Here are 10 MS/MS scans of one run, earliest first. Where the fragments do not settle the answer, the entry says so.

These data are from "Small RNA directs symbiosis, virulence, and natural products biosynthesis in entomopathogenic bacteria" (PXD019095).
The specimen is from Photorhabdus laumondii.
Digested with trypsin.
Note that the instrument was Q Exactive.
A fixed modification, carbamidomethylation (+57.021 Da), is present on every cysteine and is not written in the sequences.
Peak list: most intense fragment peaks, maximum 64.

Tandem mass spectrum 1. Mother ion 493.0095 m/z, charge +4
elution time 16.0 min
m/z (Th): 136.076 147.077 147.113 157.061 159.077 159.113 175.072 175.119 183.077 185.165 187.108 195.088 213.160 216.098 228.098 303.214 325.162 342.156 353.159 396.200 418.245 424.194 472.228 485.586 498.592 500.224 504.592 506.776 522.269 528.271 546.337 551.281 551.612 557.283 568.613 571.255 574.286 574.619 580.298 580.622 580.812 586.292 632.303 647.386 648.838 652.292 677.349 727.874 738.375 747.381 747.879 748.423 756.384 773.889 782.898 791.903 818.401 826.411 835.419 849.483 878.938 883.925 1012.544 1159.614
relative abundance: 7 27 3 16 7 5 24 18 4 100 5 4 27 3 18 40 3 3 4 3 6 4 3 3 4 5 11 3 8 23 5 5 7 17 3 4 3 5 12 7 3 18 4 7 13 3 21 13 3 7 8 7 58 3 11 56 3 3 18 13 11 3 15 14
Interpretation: no peptide assigned
Neutral mass: 1968.009 Da

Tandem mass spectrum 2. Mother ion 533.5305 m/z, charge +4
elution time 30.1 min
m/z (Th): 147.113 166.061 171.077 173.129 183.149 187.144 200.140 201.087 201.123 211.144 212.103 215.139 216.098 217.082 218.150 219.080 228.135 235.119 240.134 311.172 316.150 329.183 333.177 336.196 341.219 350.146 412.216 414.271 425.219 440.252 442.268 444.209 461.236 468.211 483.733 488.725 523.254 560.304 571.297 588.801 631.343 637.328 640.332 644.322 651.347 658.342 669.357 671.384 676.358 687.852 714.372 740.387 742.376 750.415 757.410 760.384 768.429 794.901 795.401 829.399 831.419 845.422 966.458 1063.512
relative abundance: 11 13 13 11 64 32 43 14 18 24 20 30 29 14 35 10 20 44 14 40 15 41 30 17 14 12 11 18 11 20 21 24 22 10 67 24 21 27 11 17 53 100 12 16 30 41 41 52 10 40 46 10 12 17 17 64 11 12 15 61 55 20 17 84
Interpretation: unknown
Neutral mass: 2130.093 Da

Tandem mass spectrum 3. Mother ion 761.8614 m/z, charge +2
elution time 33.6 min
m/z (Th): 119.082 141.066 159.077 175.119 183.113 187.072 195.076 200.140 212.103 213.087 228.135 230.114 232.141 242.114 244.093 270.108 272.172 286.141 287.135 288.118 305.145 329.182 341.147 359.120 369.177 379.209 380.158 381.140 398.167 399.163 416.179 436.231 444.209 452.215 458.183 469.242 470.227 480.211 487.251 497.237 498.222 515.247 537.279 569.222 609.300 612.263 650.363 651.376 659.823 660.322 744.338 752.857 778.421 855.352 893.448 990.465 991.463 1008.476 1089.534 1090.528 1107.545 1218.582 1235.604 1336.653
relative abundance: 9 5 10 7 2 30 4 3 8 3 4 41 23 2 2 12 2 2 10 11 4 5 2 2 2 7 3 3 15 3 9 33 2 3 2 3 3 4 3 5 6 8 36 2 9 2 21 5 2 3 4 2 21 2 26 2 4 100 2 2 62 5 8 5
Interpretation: no peptide assigned
Neutral mass: 1521.708 Da

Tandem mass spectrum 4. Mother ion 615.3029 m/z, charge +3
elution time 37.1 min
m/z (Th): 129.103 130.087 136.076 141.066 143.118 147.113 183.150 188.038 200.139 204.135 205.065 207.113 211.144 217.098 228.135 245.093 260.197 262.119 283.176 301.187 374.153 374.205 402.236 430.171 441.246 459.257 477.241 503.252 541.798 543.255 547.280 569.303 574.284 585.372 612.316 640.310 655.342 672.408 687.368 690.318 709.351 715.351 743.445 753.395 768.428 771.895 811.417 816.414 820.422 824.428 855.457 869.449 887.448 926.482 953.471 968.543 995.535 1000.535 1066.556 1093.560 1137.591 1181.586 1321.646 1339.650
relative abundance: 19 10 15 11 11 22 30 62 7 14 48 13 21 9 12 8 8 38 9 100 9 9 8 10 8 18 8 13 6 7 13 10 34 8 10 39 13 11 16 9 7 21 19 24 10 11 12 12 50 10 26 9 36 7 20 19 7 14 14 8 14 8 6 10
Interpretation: GM[Oxidation]PLYEHIAELNGTPGK isolated at M+1
Posterior probability: 85%
Cleavages seen: 6 of 16
Neutral mass: 1842.887 Da (M+1 peak)
Order taken from the database: G1-M2, P3-N12
Annotated peaks:
- 129.10: y1-H2O
- 130.09: y1-NH3
- 136.08: immonium Y
- 141.07: b2-CH4SO
- 147.11: y1
- 204.14: y2
- 205.07: b2
- 283.18: y3-H2O
- 301.19: y3
- 374.21: internal PLY
- 402.24: y4
- 430.17: internal YEH
- 441.25: y5-H2O
- 459.26: y5
- 503.25: internal PLYE
- 543.26: internal LYEH
- 640.31: internal PLYEH
- 753.40: internal PLYEHI
Likely co-fragmented peptide: FNLSLHEELK, 2+, precursor 615.33. Ions: y2 260.20, b2 262.12, y5 655.34, y6 768.43, y7 855.46, y8 968.54

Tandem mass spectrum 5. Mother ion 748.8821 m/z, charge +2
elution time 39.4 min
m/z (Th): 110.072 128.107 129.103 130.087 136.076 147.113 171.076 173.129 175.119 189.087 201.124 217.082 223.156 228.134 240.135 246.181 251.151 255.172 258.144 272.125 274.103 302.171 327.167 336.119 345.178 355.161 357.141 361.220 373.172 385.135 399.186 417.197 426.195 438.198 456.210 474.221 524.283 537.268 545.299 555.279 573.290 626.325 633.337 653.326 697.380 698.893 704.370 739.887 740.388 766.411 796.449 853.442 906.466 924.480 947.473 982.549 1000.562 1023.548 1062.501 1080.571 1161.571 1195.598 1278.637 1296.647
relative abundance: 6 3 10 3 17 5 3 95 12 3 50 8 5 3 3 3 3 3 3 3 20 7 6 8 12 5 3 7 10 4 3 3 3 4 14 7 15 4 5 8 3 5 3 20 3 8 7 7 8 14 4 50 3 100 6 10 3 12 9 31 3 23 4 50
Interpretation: unknown
Neutral mass: 1495.750 Da

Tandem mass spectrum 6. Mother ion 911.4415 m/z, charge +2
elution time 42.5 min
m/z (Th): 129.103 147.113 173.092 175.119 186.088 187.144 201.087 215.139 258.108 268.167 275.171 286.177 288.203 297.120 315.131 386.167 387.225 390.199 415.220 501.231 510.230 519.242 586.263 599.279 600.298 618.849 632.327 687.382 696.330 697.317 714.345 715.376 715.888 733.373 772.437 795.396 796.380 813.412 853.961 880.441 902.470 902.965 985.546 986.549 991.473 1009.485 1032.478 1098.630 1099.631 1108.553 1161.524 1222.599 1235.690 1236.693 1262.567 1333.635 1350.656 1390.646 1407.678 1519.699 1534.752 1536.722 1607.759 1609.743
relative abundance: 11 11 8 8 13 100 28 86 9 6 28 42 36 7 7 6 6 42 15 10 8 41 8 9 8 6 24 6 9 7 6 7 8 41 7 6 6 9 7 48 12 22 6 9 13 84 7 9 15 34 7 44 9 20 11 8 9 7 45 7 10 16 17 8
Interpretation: none found
Neutral mass: 1820.868 Da

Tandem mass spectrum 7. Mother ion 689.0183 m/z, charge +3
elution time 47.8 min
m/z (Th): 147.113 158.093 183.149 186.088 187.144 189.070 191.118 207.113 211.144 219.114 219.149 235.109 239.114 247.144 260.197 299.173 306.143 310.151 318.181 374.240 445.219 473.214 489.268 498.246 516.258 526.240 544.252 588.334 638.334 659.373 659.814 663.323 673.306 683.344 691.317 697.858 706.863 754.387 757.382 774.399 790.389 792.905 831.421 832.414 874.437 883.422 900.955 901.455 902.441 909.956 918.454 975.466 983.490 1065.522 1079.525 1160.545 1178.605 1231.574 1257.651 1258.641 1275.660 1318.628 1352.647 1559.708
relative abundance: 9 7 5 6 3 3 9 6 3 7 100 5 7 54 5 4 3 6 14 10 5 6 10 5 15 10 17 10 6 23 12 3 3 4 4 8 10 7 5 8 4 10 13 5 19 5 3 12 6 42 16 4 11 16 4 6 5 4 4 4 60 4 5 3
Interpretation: no confident match
Neutral mass: 2064.033 Da

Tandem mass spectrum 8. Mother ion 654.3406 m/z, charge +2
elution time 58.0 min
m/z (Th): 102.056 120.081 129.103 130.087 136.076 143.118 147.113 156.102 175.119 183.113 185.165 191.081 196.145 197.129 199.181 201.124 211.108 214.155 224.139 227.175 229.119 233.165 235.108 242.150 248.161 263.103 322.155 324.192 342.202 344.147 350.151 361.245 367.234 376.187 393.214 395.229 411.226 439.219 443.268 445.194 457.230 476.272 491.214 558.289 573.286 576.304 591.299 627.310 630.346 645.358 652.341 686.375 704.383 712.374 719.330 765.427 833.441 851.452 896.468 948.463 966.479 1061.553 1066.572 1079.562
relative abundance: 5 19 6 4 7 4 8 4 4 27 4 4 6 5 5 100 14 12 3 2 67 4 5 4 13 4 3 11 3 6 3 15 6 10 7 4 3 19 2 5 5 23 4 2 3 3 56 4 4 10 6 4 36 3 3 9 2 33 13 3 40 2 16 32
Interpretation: no reliable match
Neutral mass: 1306.667 Da

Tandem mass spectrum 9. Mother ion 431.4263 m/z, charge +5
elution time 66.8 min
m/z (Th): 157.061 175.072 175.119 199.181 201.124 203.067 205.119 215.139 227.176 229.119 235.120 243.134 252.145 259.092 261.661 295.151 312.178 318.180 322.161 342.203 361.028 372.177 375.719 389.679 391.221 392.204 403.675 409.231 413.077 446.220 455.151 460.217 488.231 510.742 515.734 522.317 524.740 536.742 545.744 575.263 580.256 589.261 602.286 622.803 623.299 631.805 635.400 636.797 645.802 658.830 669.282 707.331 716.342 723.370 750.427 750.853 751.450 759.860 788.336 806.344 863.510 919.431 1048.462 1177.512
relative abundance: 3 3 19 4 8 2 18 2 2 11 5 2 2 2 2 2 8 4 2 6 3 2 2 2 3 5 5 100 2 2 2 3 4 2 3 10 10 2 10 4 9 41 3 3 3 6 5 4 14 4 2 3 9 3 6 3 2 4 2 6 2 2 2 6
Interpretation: unassigned
Neutral mass: 2152.095 Da

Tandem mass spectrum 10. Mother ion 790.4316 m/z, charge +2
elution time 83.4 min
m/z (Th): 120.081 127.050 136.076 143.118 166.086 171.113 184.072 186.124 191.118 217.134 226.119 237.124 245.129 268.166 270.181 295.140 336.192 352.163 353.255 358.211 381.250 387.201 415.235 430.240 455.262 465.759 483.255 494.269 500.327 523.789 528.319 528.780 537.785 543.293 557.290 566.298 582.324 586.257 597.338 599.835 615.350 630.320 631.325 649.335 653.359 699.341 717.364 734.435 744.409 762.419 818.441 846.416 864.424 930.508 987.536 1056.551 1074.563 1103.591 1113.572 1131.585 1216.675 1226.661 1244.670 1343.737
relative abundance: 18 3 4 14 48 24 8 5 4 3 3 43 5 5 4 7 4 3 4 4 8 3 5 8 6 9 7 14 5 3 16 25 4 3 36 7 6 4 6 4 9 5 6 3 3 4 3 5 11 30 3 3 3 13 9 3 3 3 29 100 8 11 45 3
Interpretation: no peptide assigned
Neutral mass: 1578.849 Da